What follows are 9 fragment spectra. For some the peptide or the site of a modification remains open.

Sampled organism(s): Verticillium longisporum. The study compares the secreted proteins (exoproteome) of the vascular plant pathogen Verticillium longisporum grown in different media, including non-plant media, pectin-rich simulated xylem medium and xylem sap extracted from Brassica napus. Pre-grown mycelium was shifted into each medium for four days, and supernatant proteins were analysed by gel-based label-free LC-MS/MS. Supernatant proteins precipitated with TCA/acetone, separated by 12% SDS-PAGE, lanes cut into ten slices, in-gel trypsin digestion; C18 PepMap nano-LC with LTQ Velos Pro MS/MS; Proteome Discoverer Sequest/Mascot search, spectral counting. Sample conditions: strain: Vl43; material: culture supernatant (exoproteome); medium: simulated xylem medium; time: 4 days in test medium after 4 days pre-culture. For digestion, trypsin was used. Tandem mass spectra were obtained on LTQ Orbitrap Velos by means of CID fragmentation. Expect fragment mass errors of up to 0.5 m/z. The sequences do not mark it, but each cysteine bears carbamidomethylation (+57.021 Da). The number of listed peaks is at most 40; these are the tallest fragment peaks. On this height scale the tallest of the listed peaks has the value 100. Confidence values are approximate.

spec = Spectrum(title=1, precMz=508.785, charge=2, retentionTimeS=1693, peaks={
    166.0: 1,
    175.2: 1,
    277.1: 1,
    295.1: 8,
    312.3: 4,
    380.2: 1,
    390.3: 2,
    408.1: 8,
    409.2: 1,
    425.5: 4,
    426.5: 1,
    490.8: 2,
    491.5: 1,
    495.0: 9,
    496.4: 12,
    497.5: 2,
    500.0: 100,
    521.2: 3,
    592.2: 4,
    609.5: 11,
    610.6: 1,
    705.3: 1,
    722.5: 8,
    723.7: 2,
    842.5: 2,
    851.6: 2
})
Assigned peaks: nothing assigned
Candidate: no reliable match
Observed mass: 1015.555 Da

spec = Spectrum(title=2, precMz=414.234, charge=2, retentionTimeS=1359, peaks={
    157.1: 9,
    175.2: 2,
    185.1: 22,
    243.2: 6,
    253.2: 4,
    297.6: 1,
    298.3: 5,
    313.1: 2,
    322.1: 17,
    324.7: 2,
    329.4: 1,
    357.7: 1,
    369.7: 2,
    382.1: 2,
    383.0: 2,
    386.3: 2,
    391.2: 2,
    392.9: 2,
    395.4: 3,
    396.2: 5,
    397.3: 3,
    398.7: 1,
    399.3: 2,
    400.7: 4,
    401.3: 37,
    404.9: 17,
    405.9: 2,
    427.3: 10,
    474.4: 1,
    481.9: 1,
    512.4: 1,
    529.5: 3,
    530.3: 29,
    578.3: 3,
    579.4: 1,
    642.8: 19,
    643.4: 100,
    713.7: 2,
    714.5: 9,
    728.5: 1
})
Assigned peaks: nothing assigned
Candidate: none found
Observed mass: 826.453 Da

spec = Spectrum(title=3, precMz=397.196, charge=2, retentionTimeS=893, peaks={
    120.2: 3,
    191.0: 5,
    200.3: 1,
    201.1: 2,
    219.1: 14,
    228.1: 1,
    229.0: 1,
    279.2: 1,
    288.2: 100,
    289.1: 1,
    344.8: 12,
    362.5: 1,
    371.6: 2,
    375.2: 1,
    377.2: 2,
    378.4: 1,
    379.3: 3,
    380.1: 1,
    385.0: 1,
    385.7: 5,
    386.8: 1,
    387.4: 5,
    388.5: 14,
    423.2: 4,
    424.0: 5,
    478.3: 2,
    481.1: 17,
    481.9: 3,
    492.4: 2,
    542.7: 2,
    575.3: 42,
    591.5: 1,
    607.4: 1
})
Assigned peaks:
288.2 a3
575.3 y5
388.5 prec-H2O^2
219.1 b2
191.0 a2
Candidate: FAPTSDR (confidence 60%)
Observed mass: 792.377 Da

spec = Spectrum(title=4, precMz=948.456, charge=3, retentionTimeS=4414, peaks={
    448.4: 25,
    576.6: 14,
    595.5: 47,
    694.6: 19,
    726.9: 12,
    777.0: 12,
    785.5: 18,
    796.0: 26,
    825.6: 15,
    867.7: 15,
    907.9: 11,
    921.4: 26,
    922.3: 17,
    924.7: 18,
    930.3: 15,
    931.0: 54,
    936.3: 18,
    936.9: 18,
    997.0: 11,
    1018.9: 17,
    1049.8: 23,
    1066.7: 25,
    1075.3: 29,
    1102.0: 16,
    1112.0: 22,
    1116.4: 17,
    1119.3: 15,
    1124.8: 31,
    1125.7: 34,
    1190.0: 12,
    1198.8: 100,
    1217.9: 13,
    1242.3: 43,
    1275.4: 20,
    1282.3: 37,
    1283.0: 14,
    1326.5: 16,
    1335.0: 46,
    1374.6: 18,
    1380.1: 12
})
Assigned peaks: nothing assigned
Candidate: unassigned
Observed mass: 2842.346 Da

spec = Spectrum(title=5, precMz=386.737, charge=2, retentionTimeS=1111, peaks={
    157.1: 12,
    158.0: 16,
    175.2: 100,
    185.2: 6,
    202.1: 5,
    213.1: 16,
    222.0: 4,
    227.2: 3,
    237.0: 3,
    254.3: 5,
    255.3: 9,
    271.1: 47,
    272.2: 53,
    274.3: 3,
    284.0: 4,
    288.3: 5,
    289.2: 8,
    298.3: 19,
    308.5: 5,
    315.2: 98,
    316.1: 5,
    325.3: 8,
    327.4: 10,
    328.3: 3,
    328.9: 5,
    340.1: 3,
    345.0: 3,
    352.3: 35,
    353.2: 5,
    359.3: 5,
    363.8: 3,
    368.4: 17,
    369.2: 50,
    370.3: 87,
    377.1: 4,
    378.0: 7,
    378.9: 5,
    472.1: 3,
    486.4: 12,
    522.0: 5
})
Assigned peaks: nothing assigned
Candidate: unknown
Observed mass: 771.459 Da

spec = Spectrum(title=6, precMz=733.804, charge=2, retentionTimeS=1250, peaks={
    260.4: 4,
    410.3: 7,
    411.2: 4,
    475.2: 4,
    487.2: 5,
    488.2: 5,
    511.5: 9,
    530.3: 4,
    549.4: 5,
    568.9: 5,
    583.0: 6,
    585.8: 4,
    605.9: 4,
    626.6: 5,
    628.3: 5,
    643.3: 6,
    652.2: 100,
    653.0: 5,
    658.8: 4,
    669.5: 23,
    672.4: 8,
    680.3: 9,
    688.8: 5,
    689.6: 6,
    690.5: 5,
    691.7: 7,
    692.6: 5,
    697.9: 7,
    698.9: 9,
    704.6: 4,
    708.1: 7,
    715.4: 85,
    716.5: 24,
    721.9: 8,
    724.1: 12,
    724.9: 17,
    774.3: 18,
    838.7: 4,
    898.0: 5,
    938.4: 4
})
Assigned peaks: nothing assigned
Candidate: no reliable match
Observed mass: 1465.593 Da

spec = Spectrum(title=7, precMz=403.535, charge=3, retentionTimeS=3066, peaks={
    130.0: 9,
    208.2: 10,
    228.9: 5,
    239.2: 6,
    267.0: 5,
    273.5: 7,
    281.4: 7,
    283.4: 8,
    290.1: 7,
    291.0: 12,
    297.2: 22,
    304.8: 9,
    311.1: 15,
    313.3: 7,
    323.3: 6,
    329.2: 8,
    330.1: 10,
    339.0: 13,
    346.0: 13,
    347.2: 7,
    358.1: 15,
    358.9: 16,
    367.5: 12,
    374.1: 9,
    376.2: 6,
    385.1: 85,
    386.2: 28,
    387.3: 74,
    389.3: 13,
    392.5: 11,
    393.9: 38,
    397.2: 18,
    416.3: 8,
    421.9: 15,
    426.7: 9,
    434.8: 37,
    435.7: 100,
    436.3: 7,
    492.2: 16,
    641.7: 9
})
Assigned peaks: nothing assigned
Candidate: no peptide assigned
Observed mass: 1207.583 Da

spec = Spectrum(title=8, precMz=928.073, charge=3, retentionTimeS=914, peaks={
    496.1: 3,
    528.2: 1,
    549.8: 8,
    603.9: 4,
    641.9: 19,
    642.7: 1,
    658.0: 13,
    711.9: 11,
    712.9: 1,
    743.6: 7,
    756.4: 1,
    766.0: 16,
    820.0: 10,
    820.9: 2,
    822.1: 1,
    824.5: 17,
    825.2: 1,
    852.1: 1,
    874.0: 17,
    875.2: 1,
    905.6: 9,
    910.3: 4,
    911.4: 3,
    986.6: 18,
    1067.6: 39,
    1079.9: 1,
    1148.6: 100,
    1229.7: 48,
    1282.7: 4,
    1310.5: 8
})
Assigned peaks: nothing assigned
Candidate: unknown
Observed mass: 2781.197 Da

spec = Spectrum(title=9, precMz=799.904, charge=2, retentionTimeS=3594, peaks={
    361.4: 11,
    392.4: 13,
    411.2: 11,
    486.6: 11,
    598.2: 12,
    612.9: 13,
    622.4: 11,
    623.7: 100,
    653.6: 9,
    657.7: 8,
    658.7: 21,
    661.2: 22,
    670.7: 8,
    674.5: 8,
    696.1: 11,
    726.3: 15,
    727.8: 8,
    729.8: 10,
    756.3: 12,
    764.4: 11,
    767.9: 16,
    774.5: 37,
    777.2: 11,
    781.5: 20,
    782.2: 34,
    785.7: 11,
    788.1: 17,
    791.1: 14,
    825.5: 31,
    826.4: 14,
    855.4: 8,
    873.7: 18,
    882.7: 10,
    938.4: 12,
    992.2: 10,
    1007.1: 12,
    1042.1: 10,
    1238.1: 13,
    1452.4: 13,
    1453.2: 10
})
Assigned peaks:
623.7 y11^2
774.5 y7
825.5 b7
661.2 y6
726.3 b6
826.4 b7 13C
791.1 prec-H2O^2
1452.4 b13
938.4 b8
756.3 y7-H2O
598.2 b5
855.4 y8-H2O
Candidate: (-17.03)-QLEPFQVLDGQDVK (confidence 70%)
Observed mass: 1597.793 Da